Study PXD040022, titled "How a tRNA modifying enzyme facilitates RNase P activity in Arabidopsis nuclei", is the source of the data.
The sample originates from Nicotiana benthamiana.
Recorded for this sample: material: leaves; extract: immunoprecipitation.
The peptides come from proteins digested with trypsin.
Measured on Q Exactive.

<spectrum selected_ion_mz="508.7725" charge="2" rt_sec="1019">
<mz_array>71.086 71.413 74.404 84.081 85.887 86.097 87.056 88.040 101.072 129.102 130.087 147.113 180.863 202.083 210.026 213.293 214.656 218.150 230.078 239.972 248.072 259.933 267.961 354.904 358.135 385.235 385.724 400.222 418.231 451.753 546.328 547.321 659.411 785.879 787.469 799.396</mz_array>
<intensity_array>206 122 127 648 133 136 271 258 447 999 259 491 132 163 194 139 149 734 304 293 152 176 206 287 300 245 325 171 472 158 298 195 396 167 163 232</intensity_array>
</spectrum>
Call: NDQLKAEAK 0.99
Modified residues: none
Elemental formula: C42H73N13O16
Calculated monoisotopic mass: 1015.5298 Da
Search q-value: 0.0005
Neutral mass: 1015.530 Da
Order not fixed by the main ion series: A6-E7
Identified fragments: 129.102 (y1-H2O+) | 218.150 (y2+) | 84.081 (imm K-NH3) | 147.113 (y1+) | 418.231 (y4+) | 101.072 (imm Q) | 659.411 (y6+) | 385.724 (y7-NH3++) | 230.078 (b2+) | 358.135 (b3+) | 546.328 (y5+) | 87.056 (a1+) | 130.087 (y1-NH3+) | 88.040 (imm D) | 385.235 (y7-H2O++) | 799.396 (b7+) | 400.222 (y4-H2O+) | 202.083 (a2+) | 787.469 (y7+) | 451.753 (y8++) | 86.097 (imm L/I)